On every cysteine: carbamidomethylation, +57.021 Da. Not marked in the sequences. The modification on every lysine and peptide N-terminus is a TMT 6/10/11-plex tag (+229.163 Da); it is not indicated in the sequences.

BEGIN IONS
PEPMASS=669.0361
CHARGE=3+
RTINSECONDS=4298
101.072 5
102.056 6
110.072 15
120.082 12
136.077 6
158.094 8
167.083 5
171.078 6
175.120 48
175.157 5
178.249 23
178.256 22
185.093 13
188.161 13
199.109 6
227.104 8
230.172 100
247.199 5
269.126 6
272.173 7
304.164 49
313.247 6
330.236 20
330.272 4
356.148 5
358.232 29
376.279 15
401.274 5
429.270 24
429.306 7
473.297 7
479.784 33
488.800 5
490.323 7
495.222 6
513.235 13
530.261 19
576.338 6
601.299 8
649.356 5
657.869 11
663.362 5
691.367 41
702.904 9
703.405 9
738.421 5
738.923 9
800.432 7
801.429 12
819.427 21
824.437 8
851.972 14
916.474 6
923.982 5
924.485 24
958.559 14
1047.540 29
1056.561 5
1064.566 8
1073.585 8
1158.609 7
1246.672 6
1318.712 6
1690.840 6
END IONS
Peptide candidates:
#1 QAFDQIDKAPEER	0.99
Modified residues: only the fixed ones
Theoretical neutral mass: 2004.0682 Da
Bonds covered: 11 of 12
From protein: Elongation factor Tu (tuf, B8G1W4)
Location: 45-57
Measured neutral mass: 2004.086 Da
Peptide ends: one end was not made by the enzyme
Residues the ladder does not order: P10-E11
Peak annotations: Q immonium (101.072), E immonium (102.056), F immonium (120.082), y1-17 (158.094), y1 (175.120), int(PE-28) (199.109), int(PE) (227.104), cleaved tag (230.172), y2 (304.164), a1 (330.236), int(PEE) (356.148), b1 (358.232), a2 (401.274), b2 (429.270), int(KA) (429.306), int(DK) (473.297), y6(2+) (479.784), y4-17 (513.235), y4 (530.261), b3 (576.338), y5 (601.299), y9-17(2+) (649.356), y9(2+) (657.869), prec-17(3+) (663.362), b4 (691.367), b8(2+) (702.904), b8(2+) isotope (703.405), b9(2+) (738.421), b5 (819.427), y12(2+) (824.437), y6 (958.559), b7 (1047.540), y7-17 (1056.561), y7 (1073.585)

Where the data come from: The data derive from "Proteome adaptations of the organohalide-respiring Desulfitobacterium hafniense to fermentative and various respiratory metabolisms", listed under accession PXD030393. The material is from Desulfitobacterium hafniense DCB-2. Conditions of this sample: strain: DCB-2; material: cells; extract: OFF-Gel peptide fraction; fraction: 01. Protein cleavage by trypsin. Precursors were fragmented using HCD; instrument: Orbitrap Fusion Lumos.